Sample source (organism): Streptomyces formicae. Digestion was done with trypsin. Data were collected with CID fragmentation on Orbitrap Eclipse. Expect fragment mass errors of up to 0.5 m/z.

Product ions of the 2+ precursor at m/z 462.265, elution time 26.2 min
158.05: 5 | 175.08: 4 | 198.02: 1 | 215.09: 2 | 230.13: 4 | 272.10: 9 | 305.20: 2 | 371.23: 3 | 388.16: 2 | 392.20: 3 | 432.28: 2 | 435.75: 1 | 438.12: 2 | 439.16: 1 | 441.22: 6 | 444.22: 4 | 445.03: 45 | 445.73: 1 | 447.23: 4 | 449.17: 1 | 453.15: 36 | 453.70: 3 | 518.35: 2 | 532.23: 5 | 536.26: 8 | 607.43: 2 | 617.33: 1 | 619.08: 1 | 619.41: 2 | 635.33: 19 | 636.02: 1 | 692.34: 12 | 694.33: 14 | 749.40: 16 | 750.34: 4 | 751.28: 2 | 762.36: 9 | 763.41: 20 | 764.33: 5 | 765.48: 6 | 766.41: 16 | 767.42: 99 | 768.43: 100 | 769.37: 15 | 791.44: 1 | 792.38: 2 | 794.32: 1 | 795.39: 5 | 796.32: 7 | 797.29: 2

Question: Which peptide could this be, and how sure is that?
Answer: {"(+304.21)-SGSVGGR": "99%"}

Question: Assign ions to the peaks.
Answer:
158.05,y1-NH3
175.08,y1
215.09,y2-NH3
272.10,y3-NH3
371.23,y4-NH3
392.20,b1
453.15,precursor-H2O++
532.23,y6
536.26,b3
635.33,b4
692.34,b5
749.40,b6
750.34,b6 13C

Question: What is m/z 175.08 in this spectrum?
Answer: The peak at m/z 175.08 is assigned to y1, which represents the last residue (R), charge 1+.

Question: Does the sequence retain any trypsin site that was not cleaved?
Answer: Missed cleavages: none.

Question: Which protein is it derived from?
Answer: Cytochrome (KY5_6931, A0A291QJP6), residues 759 to 765.